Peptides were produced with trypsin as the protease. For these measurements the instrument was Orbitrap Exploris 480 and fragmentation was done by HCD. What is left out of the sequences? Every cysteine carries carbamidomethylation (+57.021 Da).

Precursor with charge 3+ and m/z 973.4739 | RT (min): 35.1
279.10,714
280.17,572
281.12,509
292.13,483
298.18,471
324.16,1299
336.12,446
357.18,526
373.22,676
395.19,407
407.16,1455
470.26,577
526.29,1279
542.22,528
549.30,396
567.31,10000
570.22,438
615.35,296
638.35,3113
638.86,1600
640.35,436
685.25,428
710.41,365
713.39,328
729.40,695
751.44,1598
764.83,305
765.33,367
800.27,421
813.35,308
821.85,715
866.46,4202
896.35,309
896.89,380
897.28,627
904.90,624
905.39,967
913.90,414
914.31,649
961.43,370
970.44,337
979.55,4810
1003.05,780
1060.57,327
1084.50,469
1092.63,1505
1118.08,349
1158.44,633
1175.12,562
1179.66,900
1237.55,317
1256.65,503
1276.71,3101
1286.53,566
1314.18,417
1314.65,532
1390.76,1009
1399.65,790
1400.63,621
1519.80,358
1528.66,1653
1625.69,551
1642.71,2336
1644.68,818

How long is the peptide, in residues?
26 residues.

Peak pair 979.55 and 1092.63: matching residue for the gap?
Gap 113.08: leucine or isoleucine (L/I), residue mass 113.08.

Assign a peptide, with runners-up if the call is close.
AGYDYDDNPFKLENPSILDIAPPEPK
Est. probability: 99%

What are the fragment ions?
y4 470.26; y5 567.31; y6 638.35; y7 751.44; y8 866.46; y9 979.55; y10 1092.63; y11 1179.66; y12 1276.71; y12 2+ 638.86; y13 1390.76; y14 1519.80; y18 2+ 1003.05; b3 292.13; b4 407.16; b5 570.22; b6 685.25; b7 800.27; b10 1158.44; b11 1286.53; b13 1528.66; b13 2+ 764.83; b14 1642.71; b14 2+ 821.85; b16 2+ 913.90; b17 2+ 970.44; b19 2+ 1084.50; y5-H2O 549.30; b14-NH3 1625.69; b14-NH3 2+ 813.35; b16-H2O 2+ 904.90; b16-NH3 2+ 905.39; b17-H2O 2+ 961.43; a5 542.22; internal-YD 279.10; internal-PSI-H2O 280.17; internal-PSI 298.18; internal-PPE 324.16; internal-GYD 336.12; internal-LEN 357.18; internal-PFK 373.22; internal-APPE 395.19; internal-PSILD 526.29; internal-PFKLE 615.35; internal-PFKLEN 729.40; b13 2+ 13C 765.33

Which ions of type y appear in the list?
y4, y5, y6, y7, y8, y9, y10, y11, y12, y13, y14 and y18.